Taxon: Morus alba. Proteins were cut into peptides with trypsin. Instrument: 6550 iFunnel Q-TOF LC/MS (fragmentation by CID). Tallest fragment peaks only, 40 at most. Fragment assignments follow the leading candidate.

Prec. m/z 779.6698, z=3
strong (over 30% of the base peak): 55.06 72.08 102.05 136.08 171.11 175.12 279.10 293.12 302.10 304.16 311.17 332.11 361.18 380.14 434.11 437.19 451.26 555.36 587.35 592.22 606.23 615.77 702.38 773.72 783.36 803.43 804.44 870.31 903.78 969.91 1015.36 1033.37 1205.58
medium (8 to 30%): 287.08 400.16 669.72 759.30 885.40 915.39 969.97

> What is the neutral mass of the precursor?
Mass (neutral) 2335.988 Da, computed as (m/z − 1.00728) × 3.

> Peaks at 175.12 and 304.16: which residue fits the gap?
The residue matching the gap of 129.04 is glutamate (E), residue mass 129.04.

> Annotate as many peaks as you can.
y1 175.12
y2 304.16
y3 361.18
y5 587.35
y6 702.38
y7 803.43
b5 592.22
b7 870.31
b8 1033.37
y14-NH3²⁺ 783.36
b8-H2O 1015.36
int(LG) 171.11
Imm-V 72.08
Imm-E 102.05
Imm-Y 136.08

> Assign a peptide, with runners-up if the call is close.
GC[Carbamidomethyl]C[Carbamidomethyl]LTYDYVTDDATDLLGER
Probability: 99%